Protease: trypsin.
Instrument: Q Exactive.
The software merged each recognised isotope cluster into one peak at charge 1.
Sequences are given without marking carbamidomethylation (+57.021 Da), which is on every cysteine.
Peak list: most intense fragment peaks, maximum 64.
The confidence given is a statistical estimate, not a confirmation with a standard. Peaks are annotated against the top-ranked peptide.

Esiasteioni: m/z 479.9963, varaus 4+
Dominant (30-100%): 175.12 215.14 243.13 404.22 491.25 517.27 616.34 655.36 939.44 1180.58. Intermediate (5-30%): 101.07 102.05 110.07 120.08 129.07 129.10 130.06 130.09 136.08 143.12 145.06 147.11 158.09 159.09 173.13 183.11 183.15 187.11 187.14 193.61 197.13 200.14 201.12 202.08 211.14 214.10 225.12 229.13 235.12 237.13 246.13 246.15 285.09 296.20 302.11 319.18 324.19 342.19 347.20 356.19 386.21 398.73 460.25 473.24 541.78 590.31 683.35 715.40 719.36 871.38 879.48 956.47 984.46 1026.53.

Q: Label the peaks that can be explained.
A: 175.12 [y1 +R]; 246.15 [y2 +A]; 347.20 [y3 +T]; 404.22 [y4 +G]; 491.25 [y5 +S]; 246.13 [y5(2+)]; 719.36 [y7 +EV]; 302.11 [b2 +WD]; 871.38 [b7]; 984.46 [b8 +I]; 158.09 [y1-NH3]; 229.13 [y2-NH3]; 386.21 [y4-H2O]; 193.61 [y4-H2O(2+)]; 237.13 [y5-H2O(2+)]; 1180.58 [b10-H2O]; 956.47 [a8]; 102.05 [imm(E)]; 110.07 [imm(H)]; 159.09 [imm(W)]

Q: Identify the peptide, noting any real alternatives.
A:
#1 WDPHTHPIITEVSGTAR | 0.99